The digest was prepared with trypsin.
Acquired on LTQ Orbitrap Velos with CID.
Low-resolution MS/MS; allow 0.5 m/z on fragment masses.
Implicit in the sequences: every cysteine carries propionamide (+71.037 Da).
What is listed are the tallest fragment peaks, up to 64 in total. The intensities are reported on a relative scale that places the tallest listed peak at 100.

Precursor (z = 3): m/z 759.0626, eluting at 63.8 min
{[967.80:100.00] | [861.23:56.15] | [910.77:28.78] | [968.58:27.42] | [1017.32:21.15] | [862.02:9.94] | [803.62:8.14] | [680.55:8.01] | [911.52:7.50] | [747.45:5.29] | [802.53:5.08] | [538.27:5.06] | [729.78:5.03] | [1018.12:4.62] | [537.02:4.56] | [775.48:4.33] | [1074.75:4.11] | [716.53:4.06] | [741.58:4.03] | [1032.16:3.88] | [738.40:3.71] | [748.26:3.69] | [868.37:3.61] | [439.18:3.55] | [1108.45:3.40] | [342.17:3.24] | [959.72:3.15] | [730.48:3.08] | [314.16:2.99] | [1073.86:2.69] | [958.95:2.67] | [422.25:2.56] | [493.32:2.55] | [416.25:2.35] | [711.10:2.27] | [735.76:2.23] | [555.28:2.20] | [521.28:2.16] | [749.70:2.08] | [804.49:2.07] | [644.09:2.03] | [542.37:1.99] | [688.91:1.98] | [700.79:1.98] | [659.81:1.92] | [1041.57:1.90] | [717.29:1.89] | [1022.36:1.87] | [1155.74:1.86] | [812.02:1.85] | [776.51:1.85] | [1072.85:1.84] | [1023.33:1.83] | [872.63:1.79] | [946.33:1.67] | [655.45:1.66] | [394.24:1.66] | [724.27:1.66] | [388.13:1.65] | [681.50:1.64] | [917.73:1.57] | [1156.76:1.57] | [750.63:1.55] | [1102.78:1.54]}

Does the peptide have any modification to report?
None to report.

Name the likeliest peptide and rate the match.
AGNVNVDFVTADSPIPFDIRK, 99%

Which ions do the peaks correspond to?
y17 2+ = 967.80; y15 2+ = 861.23; y16 2+ = 910.77; y18 2+ or b10 = 1017.32; y14 2+ = 803.62; y12 2+ = 680.55; b6-NH3 = 538.27; y6 = 775.48; b5-NH3 = 439.18; b4 = 342.17; y8 2+ = 493.32; y3 = 416.25; b6 = 555.28; y6 isotope = 776.51

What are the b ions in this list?
b4 and b6.

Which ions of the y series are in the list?
y3, y6, y8, y12, y14, y15, y16 and y17.

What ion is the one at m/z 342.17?
Ion b4 is the peak at m/z 342.17: the first 4 residues (AGNV), charge 1+.